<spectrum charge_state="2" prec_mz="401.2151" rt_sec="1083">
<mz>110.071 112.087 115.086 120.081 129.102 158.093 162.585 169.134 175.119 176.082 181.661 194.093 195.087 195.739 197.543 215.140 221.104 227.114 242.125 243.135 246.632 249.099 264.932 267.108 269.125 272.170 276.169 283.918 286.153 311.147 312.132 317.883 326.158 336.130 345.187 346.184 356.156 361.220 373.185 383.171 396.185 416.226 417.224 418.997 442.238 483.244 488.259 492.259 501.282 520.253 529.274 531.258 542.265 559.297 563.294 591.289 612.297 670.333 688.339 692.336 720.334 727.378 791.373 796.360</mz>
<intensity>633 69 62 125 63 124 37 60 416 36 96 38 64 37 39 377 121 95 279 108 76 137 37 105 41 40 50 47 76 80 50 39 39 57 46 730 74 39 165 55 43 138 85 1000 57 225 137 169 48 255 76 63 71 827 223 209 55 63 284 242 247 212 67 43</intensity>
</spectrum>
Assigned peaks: 112.087 is R-NH3 immonium | 158.093 is y(1)-NH3 | 175.119 is y(1) | 215.140 is a(2) | 243.135 is b(2) | 286.153 is y(2)-NH3 | 417.224 is y(3) | 488.259 is y(4) | 542.265 is y(5)-NH3 | 559.297 is y(5) | 670.333 is y(6)-H2O | 688.339 is y(6)
Sequences that fit:
  LEAANQR: 0.99
Formula: C32H56N12O12
Calculated mass: 800.4141 Da
Mass error: +2.0 ppm
Intensity explained: 27%
Backbone bonds with an ion: 5 of 6
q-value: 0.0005
Protein: Probable conserved ATP-binding protein ABC transporter (Rv3197, O53343)
Species: Mycobacterium tuberculosis
Order taken from the database: N5-Q6
Probably co-isolated: SREFAEHGNR [z=3] - 346.184 is y(3) | 373.185 is b(3) | 483.244 is y(4) | 520.253 is b(4) | 591.289 is b(5) | 720.334 is b(6)

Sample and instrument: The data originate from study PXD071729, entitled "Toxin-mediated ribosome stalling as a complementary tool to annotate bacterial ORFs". Sampled organism(s): Mycobacterium tuberculosis H37Rv. Enzymatic digestion was performed using trypsin. Spectra were acquired on Orbitrap Eclipse.